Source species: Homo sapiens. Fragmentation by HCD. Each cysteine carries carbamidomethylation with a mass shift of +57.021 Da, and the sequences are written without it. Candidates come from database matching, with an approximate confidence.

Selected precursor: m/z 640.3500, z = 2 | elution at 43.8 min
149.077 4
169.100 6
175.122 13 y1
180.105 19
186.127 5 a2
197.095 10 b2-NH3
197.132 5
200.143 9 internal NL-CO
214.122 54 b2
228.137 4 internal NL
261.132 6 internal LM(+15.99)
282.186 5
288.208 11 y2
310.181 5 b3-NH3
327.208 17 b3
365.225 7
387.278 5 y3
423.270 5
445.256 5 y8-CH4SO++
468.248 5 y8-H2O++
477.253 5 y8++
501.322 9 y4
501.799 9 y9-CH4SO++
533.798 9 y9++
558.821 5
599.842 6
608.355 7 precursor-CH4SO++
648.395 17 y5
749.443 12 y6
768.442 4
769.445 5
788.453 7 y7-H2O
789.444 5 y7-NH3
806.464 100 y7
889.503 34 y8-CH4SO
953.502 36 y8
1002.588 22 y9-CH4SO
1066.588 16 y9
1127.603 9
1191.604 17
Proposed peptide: VNLM(+15.99)GTFNVIR 0.99
Elemental formula: C56H94N16O16S
Theoretical neutral mass: 1278.6754 Da
Mass error: +7.8 ppm
Share of listed intensity explained: 82%
Species: Homo sapiens
Precursor neutral mass: 1278.685 Da
Order taken from the database: V1-N2